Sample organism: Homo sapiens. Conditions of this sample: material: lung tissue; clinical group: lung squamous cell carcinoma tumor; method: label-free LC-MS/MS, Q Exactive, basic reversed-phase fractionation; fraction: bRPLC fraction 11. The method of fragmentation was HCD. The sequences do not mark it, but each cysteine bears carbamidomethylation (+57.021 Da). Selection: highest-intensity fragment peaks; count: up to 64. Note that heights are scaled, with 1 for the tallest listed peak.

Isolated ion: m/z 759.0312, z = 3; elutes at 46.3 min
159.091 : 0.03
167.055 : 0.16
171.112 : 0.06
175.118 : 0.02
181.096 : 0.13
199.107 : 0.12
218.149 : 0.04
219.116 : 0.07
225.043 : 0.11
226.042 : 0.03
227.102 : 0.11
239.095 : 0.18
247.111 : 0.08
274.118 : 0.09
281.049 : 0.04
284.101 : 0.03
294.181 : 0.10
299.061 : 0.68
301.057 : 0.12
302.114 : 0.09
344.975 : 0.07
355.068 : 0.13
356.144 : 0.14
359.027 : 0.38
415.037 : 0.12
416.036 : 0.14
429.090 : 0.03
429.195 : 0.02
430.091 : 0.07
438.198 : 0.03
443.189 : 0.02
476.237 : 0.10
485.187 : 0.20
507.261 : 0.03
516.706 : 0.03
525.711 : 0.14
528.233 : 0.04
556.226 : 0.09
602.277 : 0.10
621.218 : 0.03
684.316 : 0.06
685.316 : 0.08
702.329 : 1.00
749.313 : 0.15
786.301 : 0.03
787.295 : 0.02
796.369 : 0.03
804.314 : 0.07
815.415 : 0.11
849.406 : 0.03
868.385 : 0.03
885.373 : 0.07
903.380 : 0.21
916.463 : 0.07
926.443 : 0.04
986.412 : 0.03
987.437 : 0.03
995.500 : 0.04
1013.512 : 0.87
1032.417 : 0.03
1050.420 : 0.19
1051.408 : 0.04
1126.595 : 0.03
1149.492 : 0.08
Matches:
1) DWKDGDSVM(ox)VLPTIPEEEAK - 99%
PTMs: oxidation on M9
Error: -0.4 ppm
Observed mass: 2274.072 Da
Marked peaks:
218.149: y2
476.237: y4
702.329: y6
815.415: y7
916.463: y8
1013.512: y9
507.261: y9²⁺
1126.595: y10
302.114: b2
804.314: b7
903.380: b8
1050.420: b9
525.711: b9²⁺
1149.492: b10
684.316: y6-H2O
995.500: y9-H2O
284.101: b2-H2O
786.301: b7-H2O
787.295: b7-NH3
885.373: b8-H2O
443.189: b8-H2O²⁺
1032.417: b9-H2O
516.706: b9-H2O²⁺
274.118: a2
171.112: internal PT-CO
181.096: internal PT-H2O
199.107: internal PT
219.116: internal VM(ox)-CO
227.102: internal PE
247.111: internal VM(ox)
356.144: internal PEE
485.187: internal PEEE
556.226: internal PEEEA
159.091: Imm-W